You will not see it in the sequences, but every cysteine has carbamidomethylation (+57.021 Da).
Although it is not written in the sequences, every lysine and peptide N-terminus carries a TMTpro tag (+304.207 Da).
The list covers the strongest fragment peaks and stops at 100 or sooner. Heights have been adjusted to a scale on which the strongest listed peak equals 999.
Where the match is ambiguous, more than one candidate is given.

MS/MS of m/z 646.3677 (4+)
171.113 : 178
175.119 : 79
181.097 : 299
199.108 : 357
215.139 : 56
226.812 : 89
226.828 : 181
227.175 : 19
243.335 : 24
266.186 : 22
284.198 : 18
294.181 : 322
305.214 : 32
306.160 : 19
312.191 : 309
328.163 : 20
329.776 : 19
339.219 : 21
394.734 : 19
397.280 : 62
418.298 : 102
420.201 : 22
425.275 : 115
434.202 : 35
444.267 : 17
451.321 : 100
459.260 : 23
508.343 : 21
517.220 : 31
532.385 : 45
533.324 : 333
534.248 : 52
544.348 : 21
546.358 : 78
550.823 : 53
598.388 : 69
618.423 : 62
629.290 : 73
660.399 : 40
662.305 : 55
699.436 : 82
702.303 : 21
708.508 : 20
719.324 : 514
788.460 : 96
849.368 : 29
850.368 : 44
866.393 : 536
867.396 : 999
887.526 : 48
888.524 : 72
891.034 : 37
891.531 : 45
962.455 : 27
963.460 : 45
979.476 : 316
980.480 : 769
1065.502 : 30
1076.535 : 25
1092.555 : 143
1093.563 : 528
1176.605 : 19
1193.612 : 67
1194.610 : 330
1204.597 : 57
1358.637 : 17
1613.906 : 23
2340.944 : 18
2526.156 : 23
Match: LQGGQVNVDDLAANALTFK, probable, 90%
Molecular formula: C102[13C]14H190N26[15N]4O35 | Monoisotopic mass: 2581.4361 Da | Precursor error: +2.2 ppm | Share of listed intensity explained: 8% | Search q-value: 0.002 | Taxon: Bdellovibrio bacteriovorus
Assignments: y1+ at 451.321, y2+ at 598.388, y3+ at 699.436, b1+ at 418.298, b2+ at 546.358, b4+ at 660.399, b5+ at 788.460, b6+ at 887.526, cleaved tag at 305.214

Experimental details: Taxonomy: Bdellovibrio bacteriovorus HD100. Experimental condition: strain: HD100 and K-12 MG1655; material: cell pellet; genotype: wild type; medium: Ca/HEPES buffer. Digestion of the proteins employed trypsin. Spectrometer: Orbitrap Fusion Lumos.